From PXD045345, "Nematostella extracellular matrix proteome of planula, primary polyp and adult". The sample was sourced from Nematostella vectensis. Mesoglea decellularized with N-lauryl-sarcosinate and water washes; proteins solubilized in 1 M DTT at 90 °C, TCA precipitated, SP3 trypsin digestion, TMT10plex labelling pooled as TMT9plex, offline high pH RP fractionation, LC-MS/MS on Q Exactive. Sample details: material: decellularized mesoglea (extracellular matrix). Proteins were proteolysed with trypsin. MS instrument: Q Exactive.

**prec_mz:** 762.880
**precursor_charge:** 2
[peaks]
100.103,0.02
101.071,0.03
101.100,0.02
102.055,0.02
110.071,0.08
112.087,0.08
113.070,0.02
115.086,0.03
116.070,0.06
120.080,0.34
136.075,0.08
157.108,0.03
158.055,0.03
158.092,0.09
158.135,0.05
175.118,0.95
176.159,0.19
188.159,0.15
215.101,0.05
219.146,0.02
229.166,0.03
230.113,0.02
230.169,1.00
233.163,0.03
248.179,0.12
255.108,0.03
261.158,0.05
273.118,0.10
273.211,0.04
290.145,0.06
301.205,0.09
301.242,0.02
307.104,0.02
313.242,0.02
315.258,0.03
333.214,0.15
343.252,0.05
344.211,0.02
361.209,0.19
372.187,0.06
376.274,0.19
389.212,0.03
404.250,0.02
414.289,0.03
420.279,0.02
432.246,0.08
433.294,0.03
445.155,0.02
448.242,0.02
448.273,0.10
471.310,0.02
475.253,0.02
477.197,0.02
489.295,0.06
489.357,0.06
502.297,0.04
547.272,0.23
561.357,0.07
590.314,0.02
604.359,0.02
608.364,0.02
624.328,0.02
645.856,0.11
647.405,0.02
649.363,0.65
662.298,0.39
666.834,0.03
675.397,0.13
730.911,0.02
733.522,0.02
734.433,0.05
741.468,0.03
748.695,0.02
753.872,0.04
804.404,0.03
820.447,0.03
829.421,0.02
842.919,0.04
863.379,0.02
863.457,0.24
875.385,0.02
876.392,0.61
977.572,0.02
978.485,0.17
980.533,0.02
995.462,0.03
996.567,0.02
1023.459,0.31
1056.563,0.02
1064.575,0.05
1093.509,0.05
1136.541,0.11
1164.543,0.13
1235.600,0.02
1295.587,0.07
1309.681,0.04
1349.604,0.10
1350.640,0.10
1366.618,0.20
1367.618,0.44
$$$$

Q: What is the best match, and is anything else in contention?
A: [TMT6plex]-MADDVDFIVDR
Reliability: 0.99

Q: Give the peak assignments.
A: y1 = 175.118 | y2 = 290.145 | y3 = 389.212 | y4 = 502.297 | y5 = 649.363 | y7 = 863.457 | y8 = 978.485 | y9 = 1093.509 | y10 = 1164.543 | b1 = 361.209 | b2 = 432.246 | b3 = 547.272 | b4 = 662.298 | b6 = 876.392 | b7 = 1023.459 | b8 = 1136.541 | b9 = 1235.600 | b10 = 1350.640 | y1-18 = 157.108 | y1-17 = 158.092 | y2-17 = 273.118 | y3-17 = 372.187 | a1 = 333.214 | a2 = 404.250 | a7 = 995.462 | p-18^2 = 753.872 | int. DV = 215.101 | int. FI-28 = 233.163 | int. FI = 261.158 | int. DDVD = 445.155 | int. VDFI = 475.253 | int. DVDF = 477.197 | R-17 immonium = 112.087 | F immonium = 120.080 | cleaved tag = 230.169

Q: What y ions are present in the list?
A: y1, y2, y3, y4, y5, y7, y8, y9 and y10.